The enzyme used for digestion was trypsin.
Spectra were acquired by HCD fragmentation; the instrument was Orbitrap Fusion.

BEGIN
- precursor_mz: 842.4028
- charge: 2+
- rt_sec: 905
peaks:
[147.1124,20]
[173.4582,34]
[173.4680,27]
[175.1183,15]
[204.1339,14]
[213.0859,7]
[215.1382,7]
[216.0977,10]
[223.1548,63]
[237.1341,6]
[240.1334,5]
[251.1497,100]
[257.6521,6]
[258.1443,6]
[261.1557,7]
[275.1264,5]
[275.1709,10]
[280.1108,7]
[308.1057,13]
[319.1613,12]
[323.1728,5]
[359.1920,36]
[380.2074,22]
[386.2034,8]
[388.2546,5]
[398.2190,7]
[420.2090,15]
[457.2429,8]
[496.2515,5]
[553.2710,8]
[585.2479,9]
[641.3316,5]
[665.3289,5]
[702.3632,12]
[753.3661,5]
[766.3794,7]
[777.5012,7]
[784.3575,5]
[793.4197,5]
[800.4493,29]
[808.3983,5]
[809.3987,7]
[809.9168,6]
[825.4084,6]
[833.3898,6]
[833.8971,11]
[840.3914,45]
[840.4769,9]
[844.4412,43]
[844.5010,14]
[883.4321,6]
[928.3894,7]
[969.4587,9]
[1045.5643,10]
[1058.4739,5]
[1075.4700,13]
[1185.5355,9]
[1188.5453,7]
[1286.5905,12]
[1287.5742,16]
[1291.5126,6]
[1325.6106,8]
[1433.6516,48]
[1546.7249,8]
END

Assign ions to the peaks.
147.1124: y1+; 213.0859: internal PD; 223.1548: a2+; 251.1497: b2+; 359.1920: y3+; 380.2074: b3-H2O+; 398.2190: b3+; 496.2515: y4+; 553.2710: y5+; 784.3575: b7-H2O+; 833.3898: prec-H2O++; 833.8971: prec-H2O++ iso1; 883.4321: b8-H2O+; 969.4587: y9+; 1185.5355: y11+; 1188.5453: b11+; 1286.5905: y12+; 1325.6106: b12+; 1433.6516: y13+; 1546.7249: y14+

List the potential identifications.
1) HLFTSESVTEGHPDK (prob. 99%)